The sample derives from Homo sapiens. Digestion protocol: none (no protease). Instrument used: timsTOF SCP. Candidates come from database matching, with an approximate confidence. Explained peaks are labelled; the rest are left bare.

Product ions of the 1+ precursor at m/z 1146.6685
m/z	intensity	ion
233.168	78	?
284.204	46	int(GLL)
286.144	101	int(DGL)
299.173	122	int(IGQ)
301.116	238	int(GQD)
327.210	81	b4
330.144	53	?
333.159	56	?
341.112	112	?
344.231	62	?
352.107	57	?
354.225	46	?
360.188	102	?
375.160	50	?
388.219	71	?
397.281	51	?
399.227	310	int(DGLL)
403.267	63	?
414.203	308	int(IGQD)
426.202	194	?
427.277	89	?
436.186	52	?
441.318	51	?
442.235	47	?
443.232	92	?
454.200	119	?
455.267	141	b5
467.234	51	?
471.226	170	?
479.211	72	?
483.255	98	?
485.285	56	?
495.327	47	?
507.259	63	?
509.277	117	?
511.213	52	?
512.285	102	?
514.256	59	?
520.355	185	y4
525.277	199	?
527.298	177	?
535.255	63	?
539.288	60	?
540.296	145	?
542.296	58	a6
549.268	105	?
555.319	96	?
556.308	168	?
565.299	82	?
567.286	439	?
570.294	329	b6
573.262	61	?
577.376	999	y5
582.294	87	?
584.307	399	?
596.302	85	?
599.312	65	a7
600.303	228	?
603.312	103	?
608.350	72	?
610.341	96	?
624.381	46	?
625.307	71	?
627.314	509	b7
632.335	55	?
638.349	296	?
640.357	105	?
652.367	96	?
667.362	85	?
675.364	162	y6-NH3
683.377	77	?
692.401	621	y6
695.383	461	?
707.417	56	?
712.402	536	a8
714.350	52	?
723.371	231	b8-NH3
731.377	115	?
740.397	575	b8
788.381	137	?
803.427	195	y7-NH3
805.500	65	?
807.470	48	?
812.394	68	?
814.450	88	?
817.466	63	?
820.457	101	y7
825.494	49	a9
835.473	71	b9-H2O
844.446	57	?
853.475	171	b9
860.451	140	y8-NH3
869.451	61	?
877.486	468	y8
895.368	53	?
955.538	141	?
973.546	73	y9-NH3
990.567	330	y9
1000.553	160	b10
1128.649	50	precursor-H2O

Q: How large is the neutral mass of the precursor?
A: Using (m/z − 1.00728) × 1, the mass is 1145.661 Da.

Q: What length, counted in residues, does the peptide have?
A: Length: 11 residues.

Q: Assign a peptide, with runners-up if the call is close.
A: GVIGQDGLLFK - secure, 99%

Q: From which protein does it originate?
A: Exosome complex component RRP40 (EXOSC3, Q9NQT5), residues 191 to 201.

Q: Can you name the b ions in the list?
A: b4, b5, b6, b7, b8, b9 and b10.

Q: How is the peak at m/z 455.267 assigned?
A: At m/z 455.267 the ion is b5, which denotes the first 5 residues (GVIGQ), charge 1+.

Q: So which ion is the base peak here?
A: Ion y5 is the peak at m/z 577.376: the last 5 residues (GLLFK), charge 1+.